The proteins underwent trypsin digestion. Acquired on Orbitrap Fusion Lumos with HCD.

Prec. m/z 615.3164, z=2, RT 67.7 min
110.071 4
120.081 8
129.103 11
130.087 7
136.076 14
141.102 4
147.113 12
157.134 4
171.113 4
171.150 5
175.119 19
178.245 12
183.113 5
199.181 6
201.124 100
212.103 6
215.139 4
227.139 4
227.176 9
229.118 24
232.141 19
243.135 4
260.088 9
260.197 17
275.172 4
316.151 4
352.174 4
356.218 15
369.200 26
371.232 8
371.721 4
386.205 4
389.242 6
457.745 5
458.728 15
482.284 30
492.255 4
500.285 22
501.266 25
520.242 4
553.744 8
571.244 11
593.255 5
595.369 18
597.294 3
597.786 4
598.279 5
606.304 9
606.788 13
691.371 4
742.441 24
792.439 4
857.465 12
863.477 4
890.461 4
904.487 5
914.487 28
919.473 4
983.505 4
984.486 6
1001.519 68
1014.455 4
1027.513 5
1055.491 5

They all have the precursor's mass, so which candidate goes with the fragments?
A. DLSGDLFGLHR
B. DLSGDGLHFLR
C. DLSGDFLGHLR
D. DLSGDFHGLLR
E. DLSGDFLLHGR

E - DLSGDFLLHGR.

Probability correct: 0.99
Peaks accounted for:
mz,ion
175.119,y1
232.141,y2
369.200,y3
482.284,y4
595.369,y5
742.441,y6
371.721,y6++
857.465,y7
914.487,y8
457.745,y8++
1001.519,y9
501.266,y9++
229.118,b2
316.151,b3
352.174,y3-NH3
983.505,y9-H2O
984.486,y9-NH3
492.255,y9-H2O++
201.124,a2
199.181,internal LL-CO
227.176,internal LL
260.088,internal SGD
110.071,H immonium
120.081,F immonium